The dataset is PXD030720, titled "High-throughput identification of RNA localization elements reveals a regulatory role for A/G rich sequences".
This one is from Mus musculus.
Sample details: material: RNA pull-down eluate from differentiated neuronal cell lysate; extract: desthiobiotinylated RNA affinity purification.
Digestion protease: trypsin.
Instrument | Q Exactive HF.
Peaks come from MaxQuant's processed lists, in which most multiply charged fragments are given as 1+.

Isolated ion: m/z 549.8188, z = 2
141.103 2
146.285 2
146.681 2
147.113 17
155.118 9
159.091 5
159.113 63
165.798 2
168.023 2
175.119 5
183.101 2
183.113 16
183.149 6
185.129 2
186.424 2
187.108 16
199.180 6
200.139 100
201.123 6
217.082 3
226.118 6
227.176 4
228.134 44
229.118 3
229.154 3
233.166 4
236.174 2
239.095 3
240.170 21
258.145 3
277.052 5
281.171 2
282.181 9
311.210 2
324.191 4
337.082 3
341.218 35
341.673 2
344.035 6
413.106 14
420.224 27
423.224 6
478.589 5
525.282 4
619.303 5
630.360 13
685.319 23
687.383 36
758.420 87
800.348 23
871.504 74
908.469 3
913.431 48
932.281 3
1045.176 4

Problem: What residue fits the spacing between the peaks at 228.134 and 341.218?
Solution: The residue mass of leucine or isoleucine (L/I) is 113.084, which matches the gap of 113.084.

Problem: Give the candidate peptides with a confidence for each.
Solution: NLLAGPIWSK
Estimated confidence: very high, 99%

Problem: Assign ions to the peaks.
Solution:
y1 147.113
y3 420.224
y5 630.360
y6 687.383
y7 758.420
y8 871.504
b2 228.134
b3 341.218
b3-NH3 324.191
a2 200.139
internal-LA 185.129
internal-LL-CO 199.180
internal-AGP 226.118
internal-LL 227.176
imm. W 159.091

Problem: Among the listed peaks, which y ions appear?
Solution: y1, y3, y5, y6, y7 and y8.

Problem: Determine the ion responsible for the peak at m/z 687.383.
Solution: m/z 687.383 represents y6, namely the last 6 residues (GPIWSK), charge 1+.